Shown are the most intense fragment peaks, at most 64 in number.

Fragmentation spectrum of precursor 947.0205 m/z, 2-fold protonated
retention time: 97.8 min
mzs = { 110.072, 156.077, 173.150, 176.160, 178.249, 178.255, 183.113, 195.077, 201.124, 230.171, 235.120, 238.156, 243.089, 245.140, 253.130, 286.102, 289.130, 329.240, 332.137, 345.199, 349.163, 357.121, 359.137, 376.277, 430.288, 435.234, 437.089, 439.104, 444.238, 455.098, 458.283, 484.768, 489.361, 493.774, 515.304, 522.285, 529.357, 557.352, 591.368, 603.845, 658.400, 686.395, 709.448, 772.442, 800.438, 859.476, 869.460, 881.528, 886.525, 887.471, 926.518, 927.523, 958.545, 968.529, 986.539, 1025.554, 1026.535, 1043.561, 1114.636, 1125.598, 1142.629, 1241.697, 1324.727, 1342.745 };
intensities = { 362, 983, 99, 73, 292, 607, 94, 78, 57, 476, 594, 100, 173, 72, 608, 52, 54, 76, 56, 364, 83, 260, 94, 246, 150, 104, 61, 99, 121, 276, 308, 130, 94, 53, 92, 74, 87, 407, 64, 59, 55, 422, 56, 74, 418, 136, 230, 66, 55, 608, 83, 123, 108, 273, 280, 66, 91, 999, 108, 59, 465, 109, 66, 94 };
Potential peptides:
- (+229.16)-DLVENSVGVVTAINPH (prob. 99%)
Calculated mass: 1892.0206 Da; Precursor mass error: +3.1 ppm; Explained intensity: 70%; Cleavages seen: 13 of 15; From protein: Aspartate ammonia-lyase (Dhaf_4355, B8FVF8); Position in protein: 396-411; Species: Desulfitobacterium hafniense; Neutral mass: 1892.026 Da; Cleavage: one end was not made by the enzyme; Residues whose order the peaks leave open: A12-N14
Annotated peaks: 156.077 -> y1, 253.130 -> y2, 345.199 -> b1, 458.283 -> b2, 557.352 -> b3, 686.395 -> b4, 800.438 -> b5, 887.471 -> b6, 986.539 -> b7, 1043.561 -> b8, 1142.629 -> b9, 1241.697 -> b10, 1342.745 -> b11, 235.120 -> y2-H2O, 349.163 -> y3-H2O, 869.460 -> b6-H2O, 968.529 -> b7-H2O, 1025.554 -> b8-H2O, 1026.535 -> b8-NH3, 1125.598 -> b9-NH3, 1324.727 -> b11-H2O, 430.288 -> a2, 529.357 -> a3, 658.400 -> a4, 772.442 -> a5, 859.476 -> a6, 958.545 -> a7, 1114.636 -> a9, 183.113 -> int VT-H2O, 201.124 -> int VT, 110.072 -> immonium H, 230.171 -> cleaved tag

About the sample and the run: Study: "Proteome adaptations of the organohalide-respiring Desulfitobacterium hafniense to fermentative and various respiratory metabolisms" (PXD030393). The biological material was derived from Desulfitobacterium hafniense DCB-2. Conditions of this sample: strain: DCB-2; material: cells; extract: OFF-Gel peptide fraction; fraction: 01. Enzymatic digestion was performed using trypsin. Fragment spectra were generated by HCD and measured on Orbitrap Fusion Lumos.